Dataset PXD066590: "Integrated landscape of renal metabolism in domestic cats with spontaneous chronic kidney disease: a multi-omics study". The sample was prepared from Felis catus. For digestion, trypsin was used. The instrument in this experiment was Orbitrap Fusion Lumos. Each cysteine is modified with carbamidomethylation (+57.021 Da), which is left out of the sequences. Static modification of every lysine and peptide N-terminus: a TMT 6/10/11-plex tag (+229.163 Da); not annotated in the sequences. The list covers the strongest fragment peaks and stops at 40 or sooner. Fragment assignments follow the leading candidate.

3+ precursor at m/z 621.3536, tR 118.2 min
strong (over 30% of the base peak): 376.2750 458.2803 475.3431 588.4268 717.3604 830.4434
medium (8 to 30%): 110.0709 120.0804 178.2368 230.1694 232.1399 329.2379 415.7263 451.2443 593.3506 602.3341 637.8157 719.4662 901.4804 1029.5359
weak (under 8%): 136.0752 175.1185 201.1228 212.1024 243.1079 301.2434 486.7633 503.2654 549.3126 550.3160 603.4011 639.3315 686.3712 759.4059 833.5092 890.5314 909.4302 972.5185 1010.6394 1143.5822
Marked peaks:
* 230.1694 = intact tag
* 243.1079 = internal-AGN
* 376.2750 = y1
* 475.3431 = y2
* 503.2654 = b3
* 588.4268 = y3
* 602.3341 = b4
* 717.3604 = b5
* 719.4662 = y4
* 830.4434 = b6
* 833.5092 = y5
* 890.5314 = y6
* 901.4804 = b7
* 972.5185 = b8
* 1029.5359 = b9
* 1143.5822 = b10
Peptide matches:
#1 ESGVDIAAGNMLVK, secure
Mods: only the fixed ones
Chemical formula: C75[13C]8H142N18[15N]2O25S
Theoretical neutral mass: 1861.0385 Da
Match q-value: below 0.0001
From protein: Trifunctional purine biosynthetic protein adenosine-3 (GART, A0ABI7YY15)
Position in protein: 439-452
Taxon: Felis catus
Precursor neutral mass: 1861.039 Da
Order taken from the database: E1-G3